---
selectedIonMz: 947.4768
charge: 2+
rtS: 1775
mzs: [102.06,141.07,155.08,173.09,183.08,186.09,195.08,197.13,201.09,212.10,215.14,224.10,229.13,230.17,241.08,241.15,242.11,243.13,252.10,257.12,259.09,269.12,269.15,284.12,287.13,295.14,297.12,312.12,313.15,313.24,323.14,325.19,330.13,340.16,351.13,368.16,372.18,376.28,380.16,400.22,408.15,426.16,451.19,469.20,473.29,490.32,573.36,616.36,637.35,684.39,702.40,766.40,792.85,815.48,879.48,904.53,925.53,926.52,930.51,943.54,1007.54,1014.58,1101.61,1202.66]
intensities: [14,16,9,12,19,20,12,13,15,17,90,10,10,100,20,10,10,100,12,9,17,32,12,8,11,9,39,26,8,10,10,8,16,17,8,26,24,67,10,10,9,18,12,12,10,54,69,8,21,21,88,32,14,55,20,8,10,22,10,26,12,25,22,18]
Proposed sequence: LEEAGGATSAQIEM(ox)NK(tmt)
Assignment confidence: 99%
Modifications: oxidation on M14 and a TMT 6/10/11-plex tag on K16
Formula: C75[13C]4H133N20[15N]O30S
Matched intensity: 65%
Order taken from the database: L1-E2, A4-A10
Interpreted peaks: 376.28 y1; 490.32 y2; 637.35 y3; 766.40 y4; 879.48 y5; 1007.54 y6; 243.13 b2; 372.18 b3; 473.29 y2-NH3; 573.36 y3-CH4SO; 702.40 y4-CH4SO; 815.48 y5-CH4SO; 943.54 y6-CH4SO; 1014.58 y7-CH4SO; 1101.61 y8-CH4SO; 1202.66 y9-CH4SO; 215.14 a2; 186.09 AGG internal; 257.12 AGGA internal; 269.12 SAQ-H2O internal; 287.13 SAQ internal; 312.12 EEA-H2O internal; 330.13 EEA internal; 400.22 SAQI internal; 102.06 E immonium; 230.17 cleaved tag

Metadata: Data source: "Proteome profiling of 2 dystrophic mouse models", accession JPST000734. The biological source of the sample is Mus musculus. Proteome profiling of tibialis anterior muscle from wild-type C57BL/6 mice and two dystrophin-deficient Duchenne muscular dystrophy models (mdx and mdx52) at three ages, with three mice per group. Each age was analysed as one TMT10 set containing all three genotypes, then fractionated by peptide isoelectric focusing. Digestion: trypsin. Acquisition: HCD on Q Exactive.